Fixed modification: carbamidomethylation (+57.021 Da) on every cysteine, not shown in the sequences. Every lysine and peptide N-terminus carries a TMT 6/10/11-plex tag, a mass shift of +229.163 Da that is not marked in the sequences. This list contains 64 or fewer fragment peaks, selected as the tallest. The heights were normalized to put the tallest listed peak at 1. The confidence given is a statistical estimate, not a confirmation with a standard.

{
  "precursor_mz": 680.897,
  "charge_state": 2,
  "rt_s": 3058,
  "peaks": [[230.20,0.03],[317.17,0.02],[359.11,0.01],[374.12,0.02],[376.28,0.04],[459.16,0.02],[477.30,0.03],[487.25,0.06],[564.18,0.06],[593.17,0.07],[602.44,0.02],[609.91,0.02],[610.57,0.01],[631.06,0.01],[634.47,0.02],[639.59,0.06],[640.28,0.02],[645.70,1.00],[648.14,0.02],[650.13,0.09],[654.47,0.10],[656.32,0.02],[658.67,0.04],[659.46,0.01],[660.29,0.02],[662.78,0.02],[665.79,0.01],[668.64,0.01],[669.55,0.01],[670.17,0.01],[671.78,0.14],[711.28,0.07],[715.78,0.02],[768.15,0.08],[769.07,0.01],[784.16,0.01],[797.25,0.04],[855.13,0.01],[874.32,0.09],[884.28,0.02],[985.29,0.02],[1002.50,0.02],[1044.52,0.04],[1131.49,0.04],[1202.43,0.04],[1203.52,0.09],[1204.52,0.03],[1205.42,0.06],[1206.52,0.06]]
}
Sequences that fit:
- SGLYFSTK - very high, 99%
Modified residues: only the fixed ones; Theoretical neutral mass: 1359.7804 Da; Intensity explained: 24%; Bonds covered: 6 of 7; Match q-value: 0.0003; From protein: Growth factor receptor-bound protein 14 (Grb14, Q9JLM9); Taxon: Mus musculus; Neutral mass: 1359.779 Da
Ions assigned: 376.28 (y1), 477.30 (y2), 487.25 (b3), 564.18 (y3), 650.13 (b4), 671.78 (precursor-H2O²⁺), 711.28 (y4), 797.25 (b5), 874.32 (y5), 1044.52 (y7)

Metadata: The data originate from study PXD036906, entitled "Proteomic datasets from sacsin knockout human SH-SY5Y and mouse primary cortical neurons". The sample was sourced from Mus musculus. enzyme=trypsin. Acquired with CID fragmentation. MS2 resolution: low (0.5 m/z tolerance).